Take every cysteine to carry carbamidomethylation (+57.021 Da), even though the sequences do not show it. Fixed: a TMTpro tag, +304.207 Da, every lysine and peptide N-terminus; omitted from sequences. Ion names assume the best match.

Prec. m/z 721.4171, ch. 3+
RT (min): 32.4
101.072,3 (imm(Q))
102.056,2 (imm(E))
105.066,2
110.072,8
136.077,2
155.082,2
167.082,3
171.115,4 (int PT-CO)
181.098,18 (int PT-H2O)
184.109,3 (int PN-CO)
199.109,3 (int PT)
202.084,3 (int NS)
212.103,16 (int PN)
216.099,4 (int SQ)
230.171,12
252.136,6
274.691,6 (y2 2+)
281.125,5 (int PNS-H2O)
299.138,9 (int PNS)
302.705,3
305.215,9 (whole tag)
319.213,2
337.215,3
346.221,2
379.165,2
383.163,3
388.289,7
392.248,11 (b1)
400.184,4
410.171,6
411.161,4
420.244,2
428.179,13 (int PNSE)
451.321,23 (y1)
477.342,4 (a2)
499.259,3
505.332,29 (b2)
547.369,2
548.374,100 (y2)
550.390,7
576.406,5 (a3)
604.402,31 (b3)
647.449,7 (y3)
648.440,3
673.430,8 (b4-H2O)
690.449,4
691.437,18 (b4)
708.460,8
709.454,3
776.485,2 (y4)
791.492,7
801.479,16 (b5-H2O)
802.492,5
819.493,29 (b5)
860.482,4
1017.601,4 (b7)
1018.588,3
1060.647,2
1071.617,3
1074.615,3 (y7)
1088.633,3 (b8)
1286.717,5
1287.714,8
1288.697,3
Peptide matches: {"SLVSQPTAPNSEVPK": "99%"}
Chemical formula: C83[13C]14H162N20[15N]4O30
Share of listed intensity explained: 73%
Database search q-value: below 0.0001
Residues the ladder does not order: P6-T7, P9-S11

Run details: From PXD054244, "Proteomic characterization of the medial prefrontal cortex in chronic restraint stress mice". Sample source (organism): Mus musculus. Sample details: material: medial prefrontal cortex. Protease for the digest: trypsin. Spectra were acquired on Orbitrap Fusion Lumos.